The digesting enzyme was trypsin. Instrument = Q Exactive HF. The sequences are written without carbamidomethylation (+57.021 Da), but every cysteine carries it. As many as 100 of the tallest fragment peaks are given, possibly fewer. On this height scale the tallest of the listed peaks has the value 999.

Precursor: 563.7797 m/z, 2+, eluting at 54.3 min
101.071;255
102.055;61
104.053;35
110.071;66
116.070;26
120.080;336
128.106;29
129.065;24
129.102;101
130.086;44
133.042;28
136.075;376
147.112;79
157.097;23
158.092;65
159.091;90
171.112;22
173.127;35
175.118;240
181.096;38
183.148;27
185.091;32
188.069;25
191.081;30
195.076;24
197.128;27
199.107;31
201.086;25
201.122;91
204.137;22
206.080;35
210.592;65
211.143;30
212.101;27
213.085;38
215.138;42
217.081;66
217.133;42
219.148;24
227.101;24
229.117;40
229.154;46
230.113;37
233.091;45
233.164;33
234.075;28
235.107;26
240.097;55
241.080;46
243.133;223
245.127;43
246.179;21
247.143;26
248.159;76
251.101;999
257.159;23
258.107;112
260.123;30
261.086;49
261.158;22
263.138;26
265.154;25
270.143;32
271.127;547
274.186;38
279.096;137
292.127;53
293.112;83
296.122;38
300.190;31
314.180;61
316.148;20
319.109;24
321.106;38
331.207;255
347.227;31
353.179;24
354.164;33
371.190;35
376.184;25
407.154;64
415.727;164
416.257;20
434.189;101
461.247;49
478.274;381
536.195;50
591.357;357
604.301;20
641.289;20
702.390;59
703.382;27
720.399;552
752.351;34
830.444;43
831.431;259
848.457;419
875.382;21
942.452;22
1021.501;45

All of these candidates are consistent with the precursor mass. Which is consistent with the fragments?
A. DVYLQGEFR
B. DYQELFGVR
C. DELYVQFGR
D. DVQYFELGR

The answer is B, DYQELFGVR. Matched b and y ions: 1 for A, 10 for B, 1 for C and 1 for D.

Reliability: confident, 99%
What each peak is: [(251.101, "a2"), (720.399, "y6"), (848.457, "y7"), (478.274, "y4"), (136.075, "Imm-Y"), (591.357, "y5"), (120.080, "Imm-F"), (831.431, "y7-17"), (101.071, "Imm-Q"), (331.207, "y3"), (175.118, "y1"), (243.133, "int. EL"), (415.727, "y7-18^2+"), (279.096, "b2"), (258.107, "int. QE"), (129.102, "int. GV-28"), (158.092, "y1-17"), (407.154, "b3"), (102.055, "Imm-E"), (314.180, "y3-17"), (702.390, "y6-18"), (240.097, "int. QE-18"), (292.127, "int. YQ"), (536.195, "b4"), (261.086, "b2-18"), (461.247, "y4-17"), (830.444, "y7-18"), (215.138, "int. EL-28"), (274.186, "y2"), (230.113, "int. QE-28"), (371.190, "int. QEL"), (233.164, "int. LF-28"), (353.179, "int. QEL-18"), (157.097, "int. GV"), (257.159, "y2-17"), (261.158, "int. LF")]